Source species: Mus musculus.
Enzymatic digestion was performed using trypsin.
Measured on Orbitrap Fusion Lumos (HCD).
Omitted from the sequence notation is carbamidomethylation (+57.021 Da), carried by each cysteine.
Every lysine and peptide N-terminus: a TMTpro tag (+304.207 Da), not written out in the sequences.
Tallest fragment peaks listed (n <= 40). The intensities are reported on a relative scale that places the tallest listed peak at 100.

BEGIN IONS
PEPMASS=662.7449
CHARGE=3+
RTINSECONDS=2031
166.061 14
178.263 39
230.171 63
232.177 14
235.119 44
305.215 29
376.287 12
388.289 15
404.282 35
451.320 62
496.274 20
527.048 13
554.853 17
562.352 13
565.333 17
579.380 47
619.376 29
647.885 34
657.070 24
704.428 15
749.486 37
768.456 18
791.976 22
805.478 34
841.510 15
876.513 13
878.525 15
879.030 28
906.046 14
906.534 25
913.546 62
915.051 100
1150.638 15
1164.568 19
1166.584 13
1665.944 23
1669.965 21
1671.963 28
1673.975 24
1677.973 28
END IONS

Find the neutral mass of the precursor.
Neutral mass: 1985.213 Da; formula: (m/z − 1.00728) × 3.

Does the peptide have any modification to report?
No, there is none to report.

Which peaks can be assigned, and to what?
305.215: whole tag | 376.287: a1 | 404.282: b1 | 451.320: y1 | 554.853: b5^2 | 562.352: y2-NH3 | 579.380: y2 | 619.376: b6^2 | 647.885: b7^2 | 657.070: parent-NH3^3 | 704.428: b8^2 | 749.486: y4 | 768.456: b9^2 | 791.976: y9^2 | 878.525: y5 | 1150.638: y8

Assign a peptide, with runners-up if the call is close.
VKGNTEGLQK
Assignment confidence: 99%
Close rivals: nothing close

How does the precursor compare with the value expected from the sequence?
Compared with the calculated m/z (662.7436), the error amounts to +1.9 ppm.

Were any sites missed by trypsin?
1, namely after K2.

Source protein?
Apolipoprotein A-IV (Apoa4, P06728), residues 278 to 287.